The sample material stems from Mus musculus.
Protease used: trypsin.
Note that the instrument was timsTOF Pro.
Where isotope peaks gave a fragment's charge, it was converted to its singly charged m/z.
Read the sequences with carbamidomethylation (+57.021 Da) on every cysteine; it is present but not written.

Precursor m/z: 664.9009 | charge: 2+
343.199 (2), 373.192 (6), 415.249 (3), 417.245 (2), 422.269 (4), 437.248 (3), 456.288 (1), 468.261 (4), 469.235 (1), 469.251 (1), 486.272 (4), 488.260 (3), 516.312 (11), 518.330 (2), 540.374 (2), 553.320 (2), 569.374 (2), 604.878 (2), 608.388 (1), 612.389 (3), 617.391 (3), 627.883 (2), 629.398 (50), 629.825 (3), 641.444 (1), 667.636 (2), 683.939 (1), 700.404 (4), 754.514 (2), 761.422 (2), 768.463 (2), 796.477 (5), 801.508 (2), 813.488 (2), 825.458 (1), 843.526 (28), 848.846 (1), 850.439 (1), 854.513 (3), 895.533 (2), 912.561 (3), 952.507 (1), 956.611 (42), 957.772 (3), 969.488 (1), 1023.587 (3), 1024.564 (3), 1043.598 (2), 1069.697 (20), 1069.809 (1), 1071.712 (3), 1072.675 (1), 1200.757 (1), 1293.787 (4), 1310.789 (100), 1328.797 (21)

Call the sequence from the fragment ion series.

Charge 2+ and m/z 664.9009 put the neutral mass of the precursor at 1327.787 Da.

We read the y series from the C-terminus, starting from water plus a proton (19.018):
y? 417.245: +398.227 = a gap of unknown composition
y? 516.312: +99.067 = V
y? 629.398: +113.086 = L/I
y? 843.526: +214.128 = tentatively L/I + T, order unknown
y? 956.611: +113.085 = L/I
y? 1069.697: +113.086 = L/I
y? 1200.757: +131.060 = M
Going from the last y ion to the whole peptide (MH+): 128.04 = Q

b fragments, read from the N-terminus, starting with one proton (1.007):
b? 373.192: +372.185 = a gap of unknown composition
b? 486.272: +113.080 = L/I
b? 700.404: +214.132 = tentatively L/I + T, order unknown
b? 813.488: +113.084 = L/I
b? 912.561: +99.073 = V
Subtracting water and the last b ion from MH+: 398.22 = a gap of unknown composition

These steps get as far as QMLL[214.132 Da]LV[398.227 Da], leaving the gaps open. I and L are not distinguished.

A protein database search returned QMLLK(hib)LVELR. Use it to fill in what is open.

K(hib) weighs 214.132, for the gap of 214.132.
ELR weighs 398.228, for the gap of 398.227.
Whole peptide: calculated 1327.790 Da, measured 1327.787.

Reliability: 0.90
Ion assignments:
y5	629.398
y7	956.611
y6	843.526
prec	1328.797
y8	1069.697
y4	516.312
b3	373.192
b6-17	796.477
b4-18	468.261
b4	486.272
b5	700.404
y6(2+)	422.269
b8-18	1023.587
b7	912.561
b8-17	1024.564
b7-17	895.533
y3	417.245
b6	813.488
LK(hib)LV internal	540.374
b4-17	469.251
y9	1200.757